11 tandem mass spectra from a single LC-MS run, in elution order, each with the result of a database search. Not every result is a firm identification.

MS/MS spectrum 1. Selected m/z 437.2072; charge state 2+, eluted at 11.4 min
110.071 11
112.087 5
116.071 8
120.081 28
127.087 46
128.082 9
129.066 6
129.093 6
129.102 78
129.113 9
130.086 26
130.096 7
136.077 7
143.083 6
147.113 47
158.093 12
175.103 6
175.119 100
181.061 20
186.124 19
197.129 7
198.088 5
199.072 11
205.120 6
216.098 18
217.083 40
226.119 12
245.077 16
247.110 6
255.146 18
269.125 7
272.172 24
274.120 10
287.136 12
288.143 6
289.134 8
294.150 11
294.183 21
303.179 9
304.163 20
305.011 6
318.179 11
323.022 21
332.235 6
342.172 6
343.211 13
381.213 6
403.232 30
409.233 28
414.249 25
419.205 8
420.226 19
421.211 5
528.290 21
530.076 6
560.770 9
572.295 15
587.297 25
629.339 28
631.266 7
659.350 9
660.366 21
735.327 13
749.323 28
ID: DETNAAPR
Posterior probability: 99%
Peak annotations: 112.087 is imm(R-NH3), 129.113 is imm(R), 158.093 is y1-NH3, 175.119 is y1, 217.083 is a2, 245.077 is b2, 255.146 is y2-NH3, 269.125 is TNA-H2O internal, 272.172 is y2, 287.136 is TNA internal, 343.211 is y3, 414.249 is y4, 528.290 is y5, 629.339 is y6

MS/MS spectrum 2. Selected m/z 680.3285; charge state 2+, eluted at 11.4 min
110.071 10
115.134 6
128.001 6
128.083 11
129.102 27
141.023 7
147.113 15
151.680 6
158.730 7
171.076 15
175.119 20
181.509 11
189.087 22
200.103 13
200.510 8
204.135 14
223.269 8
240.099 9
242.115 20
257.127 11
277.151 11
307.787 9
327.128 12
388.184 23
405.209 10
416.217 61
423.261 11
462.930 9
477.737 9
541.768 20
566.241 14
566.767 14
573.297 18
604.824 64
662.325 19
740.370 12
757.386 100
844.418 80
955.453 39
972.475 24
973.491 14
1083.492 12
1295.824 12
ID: TSAQQSPSGPSNAK
Posterior probability: 90%
Peak annotations: 129.102 is y1-H2O, 147.113 is y1, 171.076 is b2-H2O, 189.087 is b2, 200.103 is AQ internal, 242.115 is b3-H2O, 257.127 is QQ internal, 388.184 is b4, 477.737 is y10-H2O^2, 541.768 is y11-H2O^2, 573.297 is y6, 757.386 is y8, 844.418 is y9, 955.453 is y10-NH3, 972.475 is y10

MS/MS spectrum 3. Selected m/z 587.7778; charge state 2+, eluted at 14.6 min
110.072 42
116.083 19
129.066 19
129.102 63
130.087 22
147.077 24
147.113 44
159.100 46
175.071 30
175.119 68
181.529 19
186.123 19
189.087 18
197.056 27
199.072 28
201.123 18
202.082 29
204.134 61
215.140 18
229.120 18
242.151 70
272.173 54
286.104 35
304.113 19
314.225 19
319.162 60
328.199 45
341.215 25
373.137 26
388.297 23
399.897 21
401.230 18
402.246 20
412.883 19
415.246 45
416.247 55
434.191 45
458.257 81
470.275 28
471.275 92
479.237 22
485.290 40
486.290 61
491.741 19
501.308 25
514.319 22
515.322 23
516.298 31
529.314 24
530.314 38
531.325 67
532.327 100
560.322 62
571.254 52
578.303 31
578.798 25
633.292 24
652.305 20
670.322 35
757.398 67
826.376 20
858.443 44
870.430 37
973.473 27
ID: SNDTGGNSAVPR
Posterior probability: 90%
Peak annotations: 175.119 is y1, 202.082 is b2, 272.173 is y2, 529.314 is y5, 757.398 is y8, 858.443 is y9, 973.473 is y10

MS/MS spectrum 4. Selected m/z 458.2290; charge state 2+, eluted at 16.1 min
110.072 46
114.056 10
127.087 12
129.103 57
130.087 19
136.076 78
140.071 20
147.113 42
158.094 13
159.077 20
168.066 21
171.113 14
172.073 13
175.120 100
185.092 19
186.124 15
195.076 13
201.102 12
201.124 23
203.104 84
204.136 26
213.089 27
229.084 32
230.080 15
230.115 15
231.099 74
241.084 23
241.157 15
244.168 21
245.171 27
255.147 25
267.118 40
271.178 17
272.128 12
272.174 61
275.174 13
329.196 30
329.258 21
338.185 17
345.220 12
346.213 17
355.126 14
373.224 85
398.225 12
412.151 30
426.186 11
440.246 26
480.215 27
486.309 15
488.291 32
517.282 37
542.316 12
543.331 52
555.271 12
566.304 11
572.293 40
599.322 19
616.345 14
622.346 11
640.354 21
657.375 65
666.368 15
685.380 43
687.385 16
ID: (ac)-ADAQAAAAGK
Posterior probability: 90%
Peak annotations: 114.056 is b1, 129.103 is y1-H2O, 130.087 is y1-NH3, 147.113 is y1, 186.124 is y2-H2O, 204.136 is y2, 229.084 is b2, 272.128 is a3, 275.174 is y3, 346.213 is y4, 488.291 is y6, 599.322 is y7-NH3, 616.345 is y7, 687.385 is y8
Likely interfering peptide: EENGITPR/2 at m/z 458.23, with 175.120 is y1, 272.174 is y2, 373.224 is y3, 486.309 is y4, 543.331 is y5, 657.375 is y6

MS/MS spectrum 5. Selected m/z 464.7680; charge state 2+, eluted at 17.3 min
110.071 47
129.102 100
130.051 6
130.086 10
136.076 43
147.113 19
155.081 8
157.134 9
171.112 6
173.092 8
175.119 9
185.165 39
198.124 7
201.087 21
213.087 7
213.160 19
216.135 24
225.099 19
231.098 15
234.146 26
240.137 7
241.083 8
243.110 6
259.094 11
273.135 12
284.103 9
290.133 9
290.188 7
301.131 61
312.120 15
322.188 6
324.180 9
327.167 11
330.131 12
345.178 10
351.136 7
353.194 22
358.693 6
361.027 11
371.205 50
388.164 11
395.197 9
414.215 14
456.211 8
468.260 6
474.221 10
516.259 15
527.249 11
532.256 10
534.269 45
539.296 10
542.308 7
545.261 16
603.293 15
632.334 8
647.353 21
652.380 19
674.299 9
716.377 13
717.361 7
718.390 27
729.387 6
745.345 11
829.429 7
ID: LVIAHM(ox)TK
Posterior probability: 99%
Peak annotations: 110.071 is imm(H), 129.102 is y1-H2O, 130.086 is y1-NH3, 147.113 is y1, 185.165 is a2, 213.160 is b2, 358.693 is y6^2, 395.197 is y3, 468.260 is y4-CH4SO, 532.256 is y4, 539.296 is y5-CH4SO, 603.293 is y5, 652.380 is y6-CH4SO, 716.377 is y6

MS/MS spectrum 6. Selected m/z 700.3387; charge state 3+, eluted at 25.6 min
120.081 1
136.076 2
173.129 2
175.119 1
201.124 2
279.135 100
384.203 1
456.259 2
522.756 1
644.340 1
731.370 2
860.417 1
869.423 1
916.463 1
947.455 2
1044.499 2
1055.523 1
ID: FVHITSDSPAPSESSTPSPR
Posterior probability: 90%
Peak annotations: 120.081 is imm(F), 175.119 is y1, 384.203 is b3, 456.259 is y4, 522.756 is y10^2, 644.340 is y6, 731.370 is y7, 860.417 is y8, 869.423 is b8-H2O, 947.455 is y9, 1044.499 is y10, 1055.523 is b10

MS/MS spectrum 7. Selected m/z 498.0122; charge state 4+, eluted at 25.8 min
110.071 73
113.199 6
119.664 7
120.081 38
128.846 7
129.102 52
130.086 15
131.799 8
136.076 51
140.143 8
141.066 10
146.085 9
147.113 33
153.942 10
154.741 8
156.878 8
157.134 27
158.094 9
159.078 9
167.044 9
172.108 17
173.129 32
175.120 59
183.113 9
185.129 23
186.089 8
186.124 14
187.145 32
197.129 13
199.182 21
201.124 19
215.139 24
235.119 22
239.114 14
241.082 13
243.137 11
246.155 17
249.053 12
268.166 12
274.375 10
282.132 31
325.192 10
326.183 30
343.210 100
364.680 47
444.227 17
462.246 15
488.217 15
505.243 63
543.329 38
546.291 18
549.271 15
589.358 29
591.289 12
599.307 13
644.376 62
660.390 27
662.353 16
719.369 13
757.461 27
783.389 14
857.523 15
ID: KFNDPHVQHELTSIPAR
Posterior probability: 90%
Peak annotations: 110.071 is imm(H), 120.081 is imm(F), 158.094 is y1-NH3, 172.108 is y3^2, 175.120 is y1, 246.155 is y2, 326.183 is y3-NH3, 343.210 is y3, 462.246 is PHVQ internal, 488.217 is b4-NH3, 505.243 is b4, 543.329 is y5, 599.307 is PHVQH internal, 644.376 is y6, 757.461 is y7

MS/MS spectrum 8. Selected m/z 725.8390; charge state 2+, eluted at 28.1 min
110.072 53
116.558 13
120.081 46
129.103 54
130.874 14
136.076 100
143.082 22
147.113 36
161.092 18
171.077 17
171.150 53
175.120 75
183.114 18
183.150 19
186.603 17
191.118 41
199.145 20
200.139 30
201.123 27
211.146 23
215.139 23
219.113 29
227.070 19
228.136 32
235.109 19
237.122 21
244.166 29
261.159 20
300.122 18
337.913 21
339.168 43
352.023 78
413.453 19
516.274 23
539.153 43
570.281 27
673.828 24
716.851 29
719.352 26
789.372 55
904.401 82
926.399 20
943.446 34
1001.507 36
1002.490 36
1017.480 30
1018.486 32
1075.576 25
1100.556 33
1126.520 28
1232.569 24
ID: AFNTLDGTDFHGR
Posterior probability: 99%
Peak annotations: 110.072 is imm(H), 120.081 is imm(F), 175.120 is y1, 191.118 is a2, 219.113 is b2, 516.274 is y4, 716.851 is prec-H2O^2, 719.352 is b7, 789.372 is y7, 904.401 is y8, 1017.480 is y9, 1018.486 is y9 isotope, 1232.569 is y11

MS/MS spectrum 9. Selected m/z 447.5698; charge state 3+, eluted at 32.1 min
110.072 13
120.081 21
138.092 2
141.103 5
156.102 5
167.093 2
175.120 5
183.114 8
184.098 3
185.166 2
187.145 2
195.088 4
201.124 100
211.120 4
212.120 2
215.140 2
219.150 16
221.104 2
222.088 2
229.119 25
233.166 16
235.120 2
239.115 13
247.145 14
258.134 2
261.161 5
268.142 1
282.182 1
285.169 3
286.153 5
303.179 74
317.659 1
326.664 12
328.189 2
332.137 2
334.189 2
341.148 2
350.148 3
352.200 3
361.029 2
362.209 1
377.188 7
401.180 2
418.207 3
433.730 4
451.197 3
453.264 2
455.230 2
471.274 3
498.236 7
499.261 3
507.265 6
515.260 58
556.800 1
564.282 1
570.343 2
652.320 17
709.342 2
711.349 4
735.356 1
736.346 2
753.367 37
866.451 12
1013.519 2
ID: DLVFITHPDQR
Posterior probability: 99%
Peak annotations: 110.072 is imm(H), 120.081 is imm(F), 175.120 is y1, 187.145 is IT-CO internal, 201.124 is a2, 211.120 is TH-CO internal, 215.140 is IT internal, 219.150 is VF-CO internal, 221.104 is TH-H2O internal, 229.119 is b2, 233.166 is FI-CO internal, 235.120 is HP internal, 239.115 is TH internal, 247.145 is VF internal, 258.134 is y4^2, 261.161 is FI internal, 285.169 is y2-H2O, 286.153 is y2-NH3, 303.179 is y2, 317.659 is y5-H2O^2, 326.664 is y5^2, 328.189 is b3, 334.189 is ITH-H2O internal, 341.148 is PDQ internal, 350.148 is HPD internal, 352.200 is ITH internal, 362.209 is FIT internal, 377.188 is y6^2, 401.180 is y3-NH3, 418.207 is y3, 433.730 is y7^2, 451.197 is THPD internal, 498.236 is y4-NH3, 507.265 is y8^2, 515.260 is y4, 556.800 is y9^2, 652.320 is y5, 735.356 is y6-H2O, 736.346 is y6-NH3, 753.367 is y6, 866.451 is y7, 1013.519 is y8

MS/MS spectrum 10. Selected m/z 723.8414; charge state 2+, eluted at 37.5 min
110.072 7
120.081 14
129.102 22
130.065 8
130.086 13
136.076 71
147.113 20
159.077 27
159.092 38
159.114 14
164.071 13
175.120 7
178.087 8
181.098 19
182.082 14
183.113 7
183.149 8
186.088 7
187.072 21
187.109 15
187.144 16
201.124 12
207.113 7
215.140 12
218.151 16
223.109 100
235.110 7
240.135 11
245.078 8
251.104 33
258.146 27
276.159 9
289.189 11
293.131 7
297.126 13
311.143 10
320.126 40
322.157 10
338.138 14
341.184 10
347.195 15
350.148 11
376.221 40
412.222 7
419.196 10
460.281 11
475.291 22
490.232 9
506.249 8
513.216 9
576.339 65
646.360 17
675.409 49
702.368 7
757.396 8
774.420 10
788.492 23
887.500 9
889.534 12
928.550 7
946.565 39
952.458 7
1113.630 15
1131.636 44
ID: DAEDELQWLAEK
Posterior probability: 99%
Peak annotations: 129.102 is y1-H2O, 130.086 is y1-NH3, 147.113 is y1, 159.077 is a2, 159.092 is imm(W), 187.072 is b2, 258.146 is y2-H2O, 276.159 is y2, 347.195 is y3, 460.281 is y4, 646.360 is y5, 757.396 is y6-NH3, 774.420 is y6, 887.500 is y7

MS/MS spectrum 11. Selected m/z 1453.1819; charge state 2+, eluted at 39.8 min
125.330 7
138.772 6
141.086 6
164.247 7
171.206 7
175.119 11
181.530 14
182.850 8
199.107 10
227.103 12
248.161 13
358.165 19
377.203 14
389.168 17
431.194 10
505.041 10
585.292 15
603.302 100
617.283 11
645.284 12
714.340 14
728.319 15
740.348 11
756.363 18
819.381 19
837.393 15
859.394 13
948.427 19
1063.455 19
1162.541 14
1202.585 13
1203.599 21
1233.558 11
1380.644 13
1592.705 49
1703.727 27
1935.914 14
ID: TSAELDELLDVQPDFAVDESQPEETK
Posterior probability: 60%
Other candidates: anything else (prob. 40%)
Peak annotations: 248.161 is y2, 358.165 is ELD internal, 377.203 is y3, 389.168 is b4, 431.194 is PDFA internal, 585.292 is y5-H2O, 603.302 is y5, 617.283 is b6, 714.340 is y6-NH3, 728.319 is b7-H2O, 859.394 is b8

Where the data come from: Sample organism: Drosophila melanogaster. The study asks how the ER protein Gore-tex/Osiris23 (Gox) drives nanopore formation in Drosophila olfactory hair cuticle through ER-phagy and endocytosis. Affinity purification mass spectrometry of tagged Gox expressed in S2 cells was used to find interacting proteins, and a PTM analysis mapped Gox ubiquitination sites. Sample conditions: strain: Schneider 2 (S2) cells; material: cultured cells; medium: Sf-900II serum-free medium. enzyme=trypsin.